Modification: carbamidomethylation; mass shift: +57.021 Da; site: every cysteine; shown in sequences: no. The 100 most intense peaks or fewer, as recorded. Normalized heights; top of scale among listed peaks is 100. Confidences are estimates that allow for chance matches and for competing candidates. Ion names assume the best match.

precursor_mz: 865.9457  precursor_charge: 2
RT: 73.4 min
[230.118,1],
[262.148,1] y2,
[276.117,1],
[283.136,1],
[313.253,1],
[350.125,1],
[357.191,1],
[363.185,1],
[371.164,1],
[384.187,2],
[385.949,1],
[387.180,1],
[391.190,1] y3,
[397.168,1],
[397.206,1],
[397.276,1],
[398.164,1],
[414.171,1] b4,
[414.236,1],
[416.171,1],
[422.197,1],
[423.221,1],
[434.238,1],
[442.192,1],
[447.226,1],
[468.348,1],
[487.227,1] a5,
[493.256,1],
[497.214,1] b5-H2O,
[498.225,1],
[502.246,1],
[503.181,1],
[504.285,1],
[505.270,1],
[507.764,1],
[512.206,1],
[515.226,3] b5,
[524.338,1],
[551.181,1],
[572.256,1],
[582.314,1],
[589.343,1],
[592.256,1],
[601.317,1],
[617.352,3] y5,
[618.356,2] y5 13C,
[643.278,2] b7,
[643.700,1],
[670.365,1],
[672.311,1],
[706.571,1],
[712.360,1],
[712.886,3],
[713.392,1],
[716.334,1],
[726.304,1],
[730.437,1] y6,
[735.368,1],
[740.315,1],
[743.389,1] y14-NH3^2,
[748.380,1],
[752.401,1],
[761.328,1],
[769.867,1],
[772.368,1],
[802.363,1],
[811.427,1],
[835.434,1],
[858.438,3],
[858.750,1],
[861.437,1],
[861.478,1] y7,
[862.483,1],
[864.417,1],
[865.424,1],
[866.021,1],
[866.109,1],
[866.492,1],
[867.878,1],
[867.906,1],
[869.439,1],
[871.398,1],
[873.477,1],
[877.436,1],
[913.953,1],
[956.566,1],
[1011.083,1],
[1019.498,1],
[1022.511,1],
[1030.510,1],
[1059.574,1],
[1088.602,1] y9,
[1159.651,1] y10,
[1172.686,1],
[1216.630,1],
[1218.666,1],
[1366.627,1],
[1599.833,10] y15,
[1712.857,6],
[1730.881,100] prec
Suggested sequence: MPGQTGANLMILLESR [secure, 99%]
PTMs: none | Matched intensity: 63% | Backbone bonds with an ion: 10 of 15 | Observed mass: 1729.877 Da

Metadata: The proteins underwent trypsin digestion.